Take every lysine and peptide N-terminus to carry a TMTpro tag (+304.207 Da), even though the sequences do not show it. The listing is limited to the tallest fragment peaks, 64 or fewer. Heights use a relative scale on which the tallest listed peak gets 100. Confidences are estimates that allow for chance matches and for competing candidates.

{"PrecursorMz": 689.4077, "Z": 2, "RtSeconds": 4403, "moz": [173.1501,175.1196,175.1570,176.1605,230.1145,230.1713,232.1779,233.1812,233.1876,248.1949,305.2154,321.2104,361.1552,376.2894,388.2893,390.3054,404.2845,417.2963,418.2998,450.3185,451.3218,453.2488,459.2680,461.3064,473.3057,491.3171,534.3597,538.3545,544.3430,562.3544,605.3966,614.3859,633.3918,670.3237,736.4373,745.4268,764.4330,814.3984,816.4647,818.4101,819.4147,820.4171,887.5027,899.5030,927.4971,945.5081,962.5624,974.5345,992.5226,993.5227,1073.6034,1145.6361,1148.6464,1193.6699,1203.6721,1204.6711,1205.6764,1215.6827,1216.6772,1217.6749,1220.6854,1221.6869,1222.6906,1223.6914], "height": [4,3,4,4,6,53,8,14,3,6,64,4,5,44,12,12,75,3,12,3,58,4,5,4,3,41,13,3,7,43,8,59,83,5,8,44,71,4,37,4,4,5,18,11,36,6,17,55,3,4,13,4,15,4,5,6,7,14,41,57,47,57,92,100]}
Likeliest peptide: VSAAMYK
Chance of being right: 99%
Mods: only the fixed ones
Intensity explained: 54%
Protein match: Cytoplasmic FMR1-interacting protein 1 (Cyfip1, Q7TMB8)
Protein's organism: Mus musculus
Peaks accounted for: 633.3918 (b4+) | 404.2845 (b1+) | 764.4330 (b5+) | 305.2154 (tag ion) | 614.3859 (y2+) | 451.3218 (y1+) | 974.5345 (y6+) | 745.4268 (y3+) | 376.2894 (a1+) | 562.3544 (b3+) | 491.3171 (b2+) | 816.4647 (y4+) | 927.4971 (b6+) | 887.5027 (y5+) | 534.3597 (a3+) | 899.5030 (a6+) | 605.3966 (a4+) | 736.4373 (a5+) | 544.3430 (b3-H2O+) | 230.1145 (int(SAA)) | 361.1552 (int(SAAM)) | 473.3057 (b2-H2O+)

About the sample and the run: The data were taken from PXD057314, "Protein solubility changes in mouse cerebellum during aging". The material is from Mus musculus. Tissue fractions separated on short gels, in-gel trypsin digestion, TMT 18-plex labelling, pooling, basic pH RP offline fractionation, then nano C18 RP LC-MS/MS (90 min) on Orbitrap Exploris 480 in data-dependent HCD mode. Experimental condition: run type: fraction series; material: cerebellum; fraction: 20. Proteins were digested with trypsin. Instrument used: Orbitrap Exploris 480. Fragmentation used: HCD.